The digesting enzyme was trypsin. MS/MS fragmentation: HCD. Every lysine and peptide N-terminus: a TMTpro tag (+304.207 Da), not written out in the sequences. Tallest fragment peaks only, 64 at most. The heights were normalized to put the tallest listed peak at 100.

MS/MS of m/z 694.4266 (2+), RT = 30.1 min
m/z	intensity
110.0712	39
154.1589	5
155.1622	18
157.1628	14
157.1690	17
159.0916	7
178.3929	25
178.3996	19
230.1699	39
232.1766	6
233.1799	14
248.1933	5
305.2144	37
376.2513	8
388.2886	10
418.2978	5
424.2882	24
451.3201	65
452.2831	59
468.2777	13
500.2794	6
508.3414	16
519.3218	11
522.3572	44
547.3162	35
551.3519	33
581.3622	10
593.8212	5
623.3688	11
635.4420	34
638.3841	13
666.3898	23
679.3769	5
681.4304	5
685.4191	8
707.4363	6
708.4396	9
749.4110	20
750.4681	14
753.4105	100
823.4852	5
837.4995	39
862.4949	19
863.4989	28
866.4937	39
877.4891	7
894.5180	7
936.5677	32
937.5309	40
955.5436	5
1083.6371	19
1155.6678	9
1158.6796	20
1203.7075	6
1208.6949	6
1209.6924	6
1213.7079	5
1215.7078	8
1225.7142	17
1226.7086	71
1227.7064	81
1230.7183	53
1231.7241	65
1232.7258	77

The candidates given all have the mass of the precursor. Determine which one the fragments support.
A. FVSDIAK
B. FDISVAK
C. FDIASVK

Best fit: A
b and y ions matched to peaks: 12 for A, 6 for B and 4 for C.

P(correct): 99%
Annotated peaks: {"451.3201": "y1", "522.3572": "y2", "635.4420": "y3", "750.4681": "y4", "837.4995": "y5", "936.5677": "y6", "452.2831": "b1", "551.3519": "b2", "638.3841": "b3", "753.4105": "b4", "866.4937": "b5", "937.5309": "b6", "424.2882": "a1", "685.4191": "prec-H2O++", "305.2144": "intact tag"}